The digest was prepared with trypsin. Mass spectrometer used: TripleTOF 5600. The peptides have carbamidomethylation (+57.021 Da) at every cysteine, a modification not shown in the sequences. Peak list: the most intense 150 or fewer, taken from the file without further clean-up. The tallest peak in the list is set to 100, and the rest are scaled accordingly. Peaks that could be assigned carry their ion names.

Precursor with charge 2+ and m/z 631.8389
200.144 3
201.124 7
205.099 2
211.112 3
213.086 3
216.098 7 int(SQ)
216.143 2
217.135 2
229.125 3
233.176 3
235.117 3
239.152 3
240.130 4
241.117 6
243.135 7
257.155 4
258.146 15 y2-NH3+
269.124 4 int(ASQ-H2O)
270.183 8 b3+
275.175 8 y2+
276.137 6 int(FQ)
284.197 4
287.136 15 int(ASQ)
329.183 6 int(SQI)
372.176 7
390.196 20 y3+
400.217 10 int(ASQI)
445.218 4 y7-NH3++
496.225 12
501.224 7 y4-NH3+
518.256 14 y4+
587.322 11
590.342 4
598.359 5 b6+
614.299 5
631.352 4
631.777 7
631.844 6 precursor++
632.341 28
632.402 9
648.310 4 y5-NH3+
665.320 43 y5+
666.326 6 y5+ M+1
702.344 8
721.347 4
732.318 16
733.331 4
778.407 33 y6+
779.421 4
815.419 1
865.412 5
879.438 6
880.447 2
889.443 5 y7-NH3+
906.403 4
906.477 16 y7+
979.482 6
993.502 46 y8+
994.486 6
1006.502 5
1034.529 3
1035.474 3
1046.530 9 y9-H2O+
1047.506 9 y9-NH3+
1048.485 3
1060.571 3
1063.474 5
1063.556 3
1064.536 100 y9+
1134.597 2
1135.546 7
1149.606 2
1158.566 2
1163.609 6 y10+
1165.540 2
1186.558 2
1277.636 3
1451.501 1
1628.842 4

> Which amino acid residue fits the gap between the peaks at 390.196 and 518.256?
The residue mass of glutamine (Q) is 128.059, which matches the gap of 128.060.

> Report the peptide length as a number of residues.
A total of 11 residues.

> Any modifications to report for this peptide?
No, none.

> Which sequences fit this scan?
VVASQIFQDQK (0.99)

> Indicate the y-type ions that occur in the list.
y2, y3, y4, y5, y6, y7, y8, y9 and y10.

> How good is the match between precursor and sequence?
Against the calculated m/z of 631.8406, the error is -2.7 ppm.